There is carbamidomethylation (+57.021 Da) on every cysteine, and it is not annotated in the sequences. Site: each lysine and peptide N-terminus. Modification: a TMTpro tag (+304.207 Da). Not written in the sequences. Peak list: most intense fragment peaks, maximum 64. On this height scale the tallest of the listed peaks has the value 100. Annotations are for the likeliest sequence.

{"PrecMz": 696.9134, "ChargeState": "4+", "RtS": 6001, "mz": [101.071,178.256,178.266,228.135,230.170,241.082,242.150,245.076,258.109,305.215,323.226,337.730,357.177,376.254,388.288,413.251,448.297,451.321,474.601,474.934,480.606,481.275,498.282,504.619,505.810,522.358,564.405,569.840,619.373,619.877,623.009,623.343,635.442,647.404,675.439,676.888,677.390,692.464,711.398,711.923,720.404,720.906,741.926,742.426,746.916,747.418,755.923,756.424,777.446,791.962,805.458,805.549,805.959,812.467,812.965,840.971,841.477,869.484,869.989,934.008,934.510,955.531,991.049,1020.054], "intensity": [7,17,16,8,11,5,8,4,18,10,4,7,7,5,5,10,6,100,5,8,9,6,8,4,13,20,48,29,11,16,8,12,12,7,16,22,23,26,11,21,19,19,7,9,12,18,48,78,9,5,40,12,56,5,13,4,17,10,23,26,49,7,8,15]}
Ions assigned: 101.071 (immonium Q) | 228.135 (QV internal) | 242.150 (LQ internal) | 258.109 (QE internal) | 305.215 (tag ion) | 357.177 (VQE internal) | 376.254 (b1+) | 448.297 (b3++) | 451.321 (y1+) | 505.810 (b4++) | 564.405 (y2+) | 569.840 (b5++) | 619.373 (b6++) | 619.877 (b6++ isotope) | 675.439 (y3-NH3+) | 676.888 (b7++) | 677.390 (b7++ isotope) | 692.464 (y3+) | 711.398 (b8-H2O++) | 720.404 (b8++) | 720.906 (b8++ isotope) | 746.916 (b9-H2O++) | 747.418 (b9-H2O++ isotope) | 755.923 (b9++) | 756.424 (b9++ isotope) | 805.458 (b10++) | 805.549 (y4+) | 805.959 (b10++ isotope) | 869.484 (b11++) | 934.008 (b12++) | 934.510 (b12++ isotope)
Best hit: ASKDQVDSAVQELLQLK 0.99
Modifications: only the fixed ones | Cleavages seen: 15 of 16 | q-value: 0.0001 | Source protein: Bifunctional glutamate/proline--tRNA ligase (Eprs1, Q8CGC7) | Location: 923-939 | Taxon: Mus musculus | Observed mass: 2783.624 Da

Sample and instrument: The material is from Mus musculus. The sample: material: heart. The protease here was trypsin. The instrument was Orbitrap Fusion Lumos, and the fragmentation method was HCD.